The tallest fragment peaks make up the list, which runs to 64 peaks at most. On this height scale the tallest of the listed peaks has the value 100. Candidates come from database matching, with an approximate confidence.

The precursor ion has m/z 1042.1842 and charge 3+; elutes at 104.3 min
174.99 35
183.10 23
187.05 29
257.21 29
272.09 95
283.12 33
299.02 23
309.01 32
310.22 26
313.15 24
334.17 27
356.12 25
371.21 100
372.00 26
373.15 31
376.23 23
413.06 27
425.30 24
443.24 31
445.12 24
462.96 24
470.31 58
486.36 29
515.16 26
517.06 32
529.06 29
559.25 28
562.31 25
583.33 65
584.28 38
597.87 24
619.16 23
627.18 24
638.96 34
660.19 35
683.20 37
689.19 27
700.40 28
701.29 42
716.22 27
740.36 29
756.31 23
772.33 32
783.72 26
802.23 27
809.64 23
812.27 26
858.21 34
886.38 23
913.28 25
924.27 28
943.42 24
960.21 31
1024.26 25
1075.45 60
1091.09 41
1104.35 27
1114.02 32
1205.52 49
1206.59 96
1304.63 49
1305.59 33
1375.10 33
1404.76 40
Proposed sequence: SFVEVTEEGTEAAAATGAVVMMC(+57.02)SLIVVPR [fairly high, 90%]
PTMs: carbamidomethylation on C23 | Formula: C134H222N34O45S3 | Calculated mass: 3123.5290 Da | Bonds covered: 10 of 29 | Measured neutral mass: 3123.531 Da | Order taken from the database: S1-V3, E4-V5, T6-V19, C23-L25
Assigned peaks:
174.99 35 y1
183.10 23 unassigned
187.05 29 unassigned
257.21 29 unassigned
272.09 95 y2
283.12 33 unassigned
299.02 23 unassigned
309.01 32 unassigned
310.22 26 unassigned
313.15 24 unassigned
334.17 27 b3
356.12 25 unassigned
371.21 100 y3
372.00 26 unassigned
373.15 31 unassigned
376.23 23 unassigned
413.06 27 unassigned
425.30 24 unassigned
443.24 31 unassigned
445.12 24 b4-H2O
462.96 24 unassigned
470.31 58 y4
486.36 29 unassigned
515.16 26 unassigned
517.06 32 unassigned
529.06 29 unassigned
559.25 28 unassigned
562.31 25 b5
583.33 65 y5
584.28 38 unassigned
597.87 24 unassigned
619.16 23 unassigned
627.18 24 unassigned
638.96 34 unassigned
660.19 35 unassigned
683.20 37 unassigned
689.19 27 unassigned
700.40 28 unassigned
701.29 42 unassigned
716.22 27 unassigned
740.36 29 unassigned
756.31 23 unassigned
772.33 32 unassigned
783.72 26 unassigned
802.23 27 unassigned
809.64 23 unassigned
812.27 26 unassigned
858.21 34 unassigned
886.38 23 unassigned
913.28 25 unassigned
924.27 28 unassigned
943.42 24 y8
960.21 31 b20++
1024.26 25 unassigned
1075.45 60 unassigned
1091.09 41 unassigned
1104.35 27 unassigned
1114.02 32 unassigned
1205.52 49 y10
1206.59 96 unassigned
1304.63 49 y11
1305.59 33 y11 isotope
1375.10 33 unassigned
1404.76 40 unassigned

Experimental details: The digesting enzyme was trypsin. The fragmentation method was HCD. Fragments were measured at unit resolution, so match them within 0.5 m/z.